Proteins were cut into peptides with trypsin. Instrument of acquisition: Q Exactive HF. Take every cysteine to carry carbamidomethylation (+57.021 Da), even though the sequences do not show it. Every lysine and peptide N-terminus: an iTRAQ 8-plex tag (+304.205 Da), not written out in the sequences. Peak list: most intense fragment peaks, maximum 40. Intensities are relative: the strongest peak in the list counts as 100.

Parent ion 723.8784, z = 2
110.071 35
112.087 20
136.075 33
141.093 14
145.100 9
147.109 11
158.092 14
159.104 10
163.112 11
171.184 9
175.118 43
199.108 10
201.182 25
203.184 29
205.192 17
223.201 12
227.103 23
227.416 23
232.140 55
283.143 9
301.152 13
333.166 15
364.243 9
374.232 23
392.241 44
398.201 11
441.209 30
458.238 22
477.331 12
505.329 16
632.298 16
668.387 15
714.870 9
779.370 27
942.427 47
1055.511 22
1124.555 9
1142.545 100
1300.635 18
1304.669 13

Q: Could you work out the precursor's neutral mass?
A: 1445.742 Da, obtained as 2 × (m/z − 1.00728).

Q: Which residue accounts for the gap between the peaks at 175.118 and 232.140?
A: Measured gap 57.022 versus residue mass 57.021: a match to glycine (G).

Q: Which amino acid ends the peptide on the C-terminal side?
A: R, arginine.

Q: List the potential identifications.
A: SIYFSSPEGR
Reliability: 0.99

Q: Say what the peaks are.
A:
imm(R-NH3): 112.087
imm(Y): 136.075
y1-NH3: 158.092
y1: 175.118
int PE-CO: 199.108
int PE: 227.103
y2: 232.140
a1: 364.243
b1: 392.241
y4-NH3: 441.209
y4: 458.238
a2: 477.331
b2: 505.329
y6: 632.298
b3: 668.387
precursor-H2O²⁺: 714.870
y7: 779.370
y8: 942.427
y9: 1055.511

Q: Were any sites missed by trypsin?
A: No missed cleavages.

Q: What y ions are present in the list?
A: y1, y2, y4, y6, y7, y8 and y9.

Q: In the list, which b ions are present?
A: b1, b2 and b3.